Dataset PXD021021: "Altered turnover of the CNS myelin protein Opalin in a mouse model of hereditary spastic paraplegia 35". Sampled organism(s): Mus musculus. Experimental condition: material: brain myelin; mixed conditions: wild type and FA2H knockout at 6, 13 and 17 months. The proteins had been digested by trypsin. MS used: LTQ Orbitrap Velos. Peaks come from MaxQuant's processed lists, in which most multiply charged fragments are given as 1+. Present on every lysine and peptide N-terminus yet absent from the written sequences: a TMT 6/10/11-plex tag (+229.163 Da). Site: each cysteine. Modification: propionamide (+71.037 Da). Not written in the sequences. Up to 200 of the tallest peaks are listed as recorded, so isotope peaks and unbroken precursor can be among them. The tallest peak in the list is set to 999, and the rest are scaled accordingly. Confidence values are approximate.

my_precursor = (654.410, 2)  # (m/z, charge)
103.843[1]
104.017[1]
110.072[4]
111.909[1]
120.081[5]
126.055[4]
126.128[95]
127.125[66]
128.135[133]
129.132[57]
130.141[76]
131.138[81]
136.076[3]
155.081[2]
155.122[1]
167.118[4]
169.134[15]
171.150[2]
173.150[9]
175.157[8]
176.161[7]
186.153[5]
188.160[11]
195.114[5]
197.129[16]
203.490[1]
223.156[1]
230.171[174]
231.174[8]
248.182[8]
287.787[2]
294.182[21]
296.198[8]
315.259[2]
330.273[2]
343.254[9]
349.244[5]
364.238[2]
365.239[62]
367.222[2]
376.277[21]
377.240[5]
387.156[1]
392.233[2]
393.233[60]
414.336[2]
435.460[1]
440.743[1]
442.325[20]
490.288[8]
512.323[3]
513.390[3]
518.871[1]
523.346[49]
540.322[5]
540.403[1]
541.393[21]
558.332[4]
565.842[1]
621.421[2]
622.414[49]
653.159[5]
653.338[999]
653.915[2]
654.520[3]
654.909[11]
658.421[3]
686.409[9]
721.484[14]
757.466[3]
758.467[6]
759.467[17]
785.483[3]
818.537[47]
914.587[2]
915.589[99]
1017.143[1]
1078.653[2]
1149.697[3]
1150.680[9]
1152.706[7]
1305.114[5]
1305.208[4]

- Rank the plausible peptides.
  YPPVVFK [very strong, 99%]

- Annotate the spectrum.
  y1	376.277
y2	523.346
y3	622.414
y4	721.484
y5	818.537
y6	915.589
b1	393.233
b2	490.288
b4	686.409
b5	785.483
a1	365.239
PP-CO internal	167.118
PV-CO internal	169.134
PP internal	195.114
PV internal	197.129
PPV internal	294.182
PVV internal	296.198
PPVVF internal	540.322
imm. F	120.081
imm. Y	136.076
intact tag	230.171
reporter	126.128
reporter	127.125
reporter	128.135
reporter	129.132
reporter	130.141
reporter	131.138
intact tag M+1	231.174